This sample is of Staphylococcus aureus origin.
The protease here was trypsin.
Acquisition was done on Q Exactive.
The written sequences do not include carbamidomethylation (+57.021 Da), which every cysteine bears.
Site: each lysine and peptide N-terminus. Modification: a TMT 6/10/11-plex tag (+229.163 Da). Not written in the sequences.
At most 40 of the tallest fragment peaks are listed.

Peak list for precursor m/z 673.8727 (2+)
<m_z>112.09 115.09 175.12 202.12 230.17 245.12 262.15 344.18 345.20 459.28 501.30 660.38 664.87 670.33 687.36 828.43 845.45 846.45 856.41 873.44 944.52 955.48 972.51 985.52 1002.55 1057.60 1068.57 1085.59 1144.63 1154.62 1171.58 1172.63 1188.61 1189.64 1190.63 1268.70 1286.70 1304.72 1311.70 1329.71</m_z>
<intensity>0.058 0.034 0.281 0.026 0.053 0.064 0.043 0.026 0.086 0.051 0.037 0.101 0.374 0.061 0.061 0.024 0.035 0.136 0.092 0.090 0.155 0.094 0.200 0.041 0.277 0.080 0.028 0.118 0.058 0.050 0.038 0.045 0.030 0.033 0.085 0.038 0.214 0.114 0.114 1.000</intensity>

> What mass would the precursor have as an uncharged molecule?
1345.731 Da [(m/z − 1.00728) × 2].

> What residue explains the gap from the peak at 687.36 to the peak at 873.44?
That is a gap of 186.08, so it matches tryptophan (W) (residue mass 186.08).

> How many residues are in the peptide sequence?
9 residues long.

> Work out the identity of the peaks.
y1 (175.12) | y2 (262.15) | y5 (660.38) | y7 (846.45) | y8 (1002.55) | b1 (345.20) | b2 (501.30) | b4 (687.36) | b4++ (344.18) | b5 (873.44) | b6 (972.51) | b7 (1085.59) | b8 (1172.63) | y2-NH3 (245.12) | y7-H2O (828.43) | y8-NH3 (985.52) | b4-NH3 (670.33) | b5-NH3 (856.41) | b6-NH3 (955.48) | b7-NH3 (1068.57) | b8-H2O (1154.62) | a5 (845.45) | a6 (944.52) | a7 (1057.60) | a8 (1144.63) | prec-H2O++ (664.87) | immonium R-NH3 (112.09) | tag ion (230.17)

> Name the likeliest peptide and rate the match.
DRGEWVISR (near certain)

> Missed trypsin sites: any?
The missed-cleavage count is 1, with no cut after R2.

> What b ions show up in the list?
b1, b2, b4, b5, b6, b7 and b8.